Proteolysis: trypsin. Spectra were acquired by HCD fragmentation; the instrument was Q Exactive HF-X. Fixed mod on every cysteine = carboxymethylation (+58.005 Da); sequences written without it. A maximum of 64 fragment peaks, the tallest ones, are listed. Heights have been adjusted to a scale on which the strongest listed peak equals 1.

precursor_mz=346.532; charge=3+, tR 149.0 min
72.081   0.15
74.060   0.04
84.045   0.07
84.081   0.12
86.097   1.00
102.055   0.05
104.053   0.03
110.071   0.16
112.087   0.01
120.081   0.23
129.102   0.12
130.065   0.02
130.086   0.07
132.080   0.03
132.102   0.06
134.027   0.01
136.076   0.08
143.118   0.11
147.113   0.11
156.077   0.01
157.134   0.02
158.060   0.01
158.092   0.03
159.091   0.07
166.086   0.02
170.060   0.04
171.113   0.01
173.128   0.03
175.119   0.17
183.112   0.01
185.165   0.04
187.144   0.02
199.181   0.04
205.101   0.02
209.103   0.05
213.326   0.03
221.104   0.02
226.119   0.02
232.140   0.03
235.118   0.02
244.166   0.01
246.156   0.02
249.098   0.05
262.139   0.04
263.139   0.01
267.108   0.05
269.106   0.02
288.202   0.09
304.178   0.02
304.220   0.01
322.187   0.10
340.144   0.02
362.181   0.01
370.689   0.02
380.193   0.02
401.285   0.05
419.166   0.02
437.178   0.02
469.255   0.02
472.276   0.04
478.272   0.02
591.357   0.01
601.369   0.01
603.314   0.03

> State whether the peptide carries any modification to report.
The answer is no.

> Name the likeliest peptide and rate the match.
LLAHMPLDK (98%)

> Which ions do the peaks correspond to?
147.11 (y1) | 74.06 (y1 2+) | 262.14 (y2) | 472.28 (y4) | 603.31 (y5) | 370.69 (y6 2+) | 129.10 (y1-H2O) | 130.09 (y1-NH3) | 362.18 (y6-NH3 2+) | 199.18 (a2) | 209.10 (internal AH) | 269.11 (internal HM) | 322.19 (internal LAH) | 340.14 (internal AHM) | 84.08 (imm K-NH3) | 86.10 (imm L/I) | 104.05 (imm M) | 110.07 (imm H)

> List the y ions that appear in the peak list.
y1, y2, y4, y5 and y6.

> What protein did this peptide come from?
FRY microtubule binding protein (FRY, A0A8I3WIA0, Callithrix jacchus), residues 2115 to 2123.